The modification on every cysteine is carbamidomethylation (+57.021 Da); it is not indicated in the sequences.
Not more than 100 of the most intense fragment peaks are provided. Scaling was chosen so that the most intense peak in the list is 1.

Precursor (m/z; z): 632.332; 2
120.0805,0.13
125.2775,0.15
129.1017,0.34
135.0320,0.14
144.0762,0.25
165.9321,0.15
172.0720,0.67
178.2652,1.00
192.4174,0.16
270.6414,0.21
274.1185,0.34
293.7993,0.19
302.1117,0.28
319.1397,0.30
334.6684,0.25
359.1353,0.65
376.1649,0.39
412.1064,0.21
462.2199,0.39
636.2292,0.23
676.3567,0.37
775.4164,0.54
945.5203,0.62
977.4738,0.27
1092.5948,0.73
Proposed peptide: [+43.0058]-QFGIVTIGEEK [likely]
Measured neutral mass: 1262.649 Da
Annotation:
462.2199	y4
676.3567	y6
775.4164	y7
945.5203	y9
1092.5948	y10
172.0720	b1
319.1397	b2
376.1649	b3
129.1017	y1-H2O
302.1117	b2-NH3
359.1353	b3-NH3
144.0762	a1
120.0805	immonium F

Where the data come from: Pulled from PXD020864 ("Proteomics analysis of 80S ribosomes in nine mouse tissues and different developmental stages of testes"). The sample was taken from Mus musculus. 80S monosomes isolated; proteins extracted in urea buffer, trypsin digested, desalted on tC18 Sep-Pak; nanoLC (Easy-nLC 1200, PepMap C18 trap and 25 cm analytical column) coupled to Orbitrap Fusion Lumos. Conditions of this sample: material: brain; time: adult; extract: 80S ribosome (monosome) proteins. Proteolytic enzyme: trypsin. Instrument: Orbitrap Fusion Lumos (fragmentation by HCD).